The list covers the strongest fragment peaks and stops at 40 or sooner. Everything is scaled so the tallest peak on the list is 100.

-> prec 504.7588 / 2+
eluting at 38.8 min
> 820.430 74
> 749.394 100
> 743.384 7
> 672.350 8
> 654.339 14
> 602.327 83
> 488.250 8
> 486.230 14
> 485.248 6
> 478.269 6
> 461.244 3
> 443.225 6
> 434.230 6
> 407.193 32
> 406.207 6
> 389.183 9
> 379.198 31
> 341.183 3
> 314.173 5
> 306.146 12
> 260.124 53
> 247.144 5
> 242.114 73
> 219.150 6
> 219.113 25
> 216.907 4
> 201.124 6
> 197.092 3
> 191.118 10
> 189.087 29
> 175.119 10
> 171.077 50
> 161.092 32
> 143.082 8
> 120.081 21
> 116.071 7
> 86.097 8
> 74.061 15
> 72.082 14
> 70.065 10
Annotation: y1 (175.12); y4 (406.21); y6 (602.33); y7 (749.39); y8 (820.43); b2 (189.09); b3 (260.12); b4 (407.19); y5-H2O (485.25); y5-NH3 (486.23); b2-H2O (171.08); b3-H2O (242.11); b4-H2O (389.18); b5-H2O (488.25); a1 (74.06); a2 (161.09); a4 (379.20); internal AF-CO (191.12); internal AF (219.11); internal FV-CO (219.15); internal FV (247.14); internal SAF (306.15); P immonium (70.07); V immonium (72.08); F immonium (120.08)
ID: TSAFVPSSGR
Assignment confidence: 0.98
Runners-up: none
Modified residues: none | Formula: C43H69N13O15 | Calculated monoisotopic mass: 1007.5036 Da | Share of listed intensity explained: 88% | Bond coverage: 5 of 9 | Protein's organism: Homo sapiens | Observed mass: 1007.503 Da | Order not shown by the fragments: T1-S2, V5-P6, S7-G9

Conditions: The sample originates from Homo sapiens. Conditions of this sample: extract: MHC class I immunoprecipitated peptides. The workflow contained no protease digestion step. The peptides were measured on orbitrap.